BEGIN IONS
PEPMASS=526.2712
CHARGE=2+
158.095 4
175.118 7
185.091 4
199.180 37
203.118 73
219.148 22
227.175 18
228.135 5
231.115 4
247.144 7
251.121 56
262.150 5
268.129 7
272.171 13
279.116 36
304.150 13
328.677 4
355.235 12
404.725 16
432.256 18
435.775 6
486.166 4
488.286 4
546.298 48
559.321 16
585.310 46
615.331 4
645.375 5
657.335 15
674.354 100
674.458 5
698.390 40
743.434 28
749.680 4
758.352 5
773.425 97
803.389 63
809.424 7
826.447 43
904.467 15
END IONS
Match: FMVQNGLSR
P(correct): 0.99
Molecular formula: C45H74N14O13S
Precursor mass error: -0.2 ppm
Bonds covered: 7 of 8
From protein: Pyruvate carboxylase, mitochondrial (PC, P11498)
Residues: 920-928
Species: Homo sapiens
Peptide ends: one end was not made by the enzyme
Annotated peaks: 158.095 = y1-NH3; 175.118 = y1; 228.135 = internal-VQ; 231.115 = internal-MV; 251.121 = a2; 262.150 = y2; 279.116 = b2; 328.677 = y6-H2O(2+); 432.256 = y4; 546.298 = y5; 657.335 = y6-NH3; 674.354 = y6; 773.425 = y7; 904.467 = y8

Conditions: This sample is of Homo sapiens origin. Proteolytic enzyme: trypsin. Which instrument? Q Exactive. Fragment peaks have been charge-reduced to 1+ wherever their charge could be determined.